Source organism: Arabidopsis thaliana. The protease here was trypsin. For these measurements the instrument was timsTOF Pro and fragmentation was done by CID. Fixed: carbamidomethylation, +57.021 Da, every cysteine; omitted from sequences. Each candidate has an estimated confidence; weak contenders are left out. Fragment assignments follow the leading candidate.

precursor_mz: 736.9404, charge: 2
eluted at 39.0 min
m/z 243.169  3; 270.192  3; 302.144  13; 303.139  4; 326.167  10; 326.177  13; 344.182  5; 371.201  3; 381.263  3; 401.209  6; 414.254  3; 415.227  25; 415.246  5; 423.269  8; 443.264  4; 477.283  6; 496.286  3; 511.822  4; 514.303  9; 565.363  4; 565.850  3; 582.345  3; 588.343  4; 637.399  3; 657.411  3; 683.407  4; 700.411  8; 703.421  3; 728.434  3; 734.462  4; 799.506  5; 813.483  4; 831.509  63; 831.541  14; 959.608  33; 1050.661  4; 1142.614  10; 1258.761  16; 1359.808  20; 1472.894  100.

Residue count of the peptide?
It has 13 residues.

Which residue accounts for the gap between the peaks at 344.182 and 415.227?
Peak-to-peak difference 71.045; matches alanine (A), residue mass 71.037.

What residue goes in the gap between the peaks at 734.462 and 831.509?
It works out to 97.047, which fits proline (P) (residue mass 97.053).

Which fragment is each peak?
b3-H2O (326.177); b3 (344.182); internal TEAV (401.209); b4 (415.227); y3 (423.269); b5-H2O (496.286); y10^2+ (565.363); internal PTLYI (588.343); y5 (637.399); precursor-NH3^2+ (728.434); y6 (734.462); y7 (831.509); y8 (959.608); y11 (1258.761); y12 (1359.808); precursor (1472.894)

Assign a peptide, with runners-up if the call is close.
ITEAVKPPTLYIK
Confidence: 0.99

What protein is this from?
Eukaryotic translation initiation factor 3 subunit C (TIF3C1, O49160), residues 99 to 111; the same sequence is also encoded elsewhere (other genes: 3).